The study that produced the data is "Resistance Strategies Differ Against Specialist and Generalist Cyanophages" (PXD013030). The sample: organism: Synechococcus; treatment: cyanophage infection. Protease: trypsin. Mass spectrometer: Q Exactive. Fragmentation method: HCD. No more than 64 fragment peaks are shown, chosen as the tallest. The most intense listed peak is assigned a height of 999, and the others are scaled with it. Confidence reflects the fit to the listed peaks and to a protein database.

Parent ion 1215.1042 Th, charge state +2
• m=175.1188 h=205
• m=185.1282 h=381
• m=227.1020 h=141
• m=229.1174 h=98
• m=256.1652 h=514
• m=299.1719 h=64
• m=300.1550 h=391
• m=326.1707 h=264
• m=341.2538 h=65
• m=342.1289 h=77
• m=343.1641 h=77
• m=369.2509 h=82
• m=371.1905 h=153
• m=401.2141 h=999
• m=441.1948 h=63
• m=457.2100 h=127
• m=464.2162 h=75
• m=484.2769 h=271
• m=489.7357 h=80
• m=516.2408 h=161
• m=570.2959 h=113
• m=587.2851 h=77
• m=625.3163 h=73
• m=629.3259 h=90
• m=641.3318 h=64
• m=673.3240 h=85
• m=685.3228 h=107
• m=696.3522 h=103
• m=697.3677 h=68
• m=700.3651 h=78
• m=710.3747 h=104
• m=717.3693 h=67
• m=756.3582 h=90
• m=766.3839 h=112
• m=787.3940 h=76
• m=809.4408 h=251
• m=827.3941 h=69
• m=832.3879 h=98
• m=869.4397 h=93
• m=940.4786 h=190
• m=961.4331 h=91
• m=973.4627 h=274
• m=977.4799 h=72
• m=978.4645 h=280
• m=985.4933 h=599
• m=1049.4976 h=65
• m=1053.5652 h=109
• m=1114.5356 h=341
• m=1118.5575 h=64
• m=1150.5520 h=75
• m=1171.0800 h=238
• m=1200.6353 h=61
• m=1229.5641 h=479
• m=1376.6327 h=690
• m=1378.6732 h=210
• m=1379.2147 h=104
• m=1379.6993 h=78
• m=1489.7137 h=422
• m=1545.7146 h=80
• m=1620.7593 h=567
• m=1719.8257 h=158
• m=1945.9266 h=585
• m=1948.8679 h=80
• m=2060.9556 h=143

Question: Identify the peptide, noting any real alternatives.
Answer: ALALDPEVMLFDEPTSALDPER
Match confidence: firm, 99%

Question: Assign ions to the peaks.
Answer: y1 at 175.1188, y3 at 401.2141, y4 at 516.2408, y5 at 629.3259, y6 at 700.3651, y7 at 787.3940, y9 at 985.4933, y10 at 1114.5356, y11 at 1229.5641, y12 at 1376.6327, y13 at 1489.7137, y14 at 1620.7593, y15 at 1719.8257, y17 at 1945.9266, y17++ at 973.4627, y18 at 2060.9556, b2 at 185.1282, b3 at 256.1652, b4 at 369.2509, b5 at 484.2769, b7 at 710.3747, b8 at 809.4408, b9 at 940.4786, b10 at 1053.5652, b11 at 1200.6353, a4 at 341.2538, internal PE at 227.1020, internal LD at 229.1174, internal ALD at 300.1550, internal LDP at 326.1707, internal DPE at 342.1289, internal DPEV at 441.1948, internal PEVM at 457.2100, internal PEVML at 570.2959

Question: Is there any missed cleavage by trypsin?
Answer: Count: 0.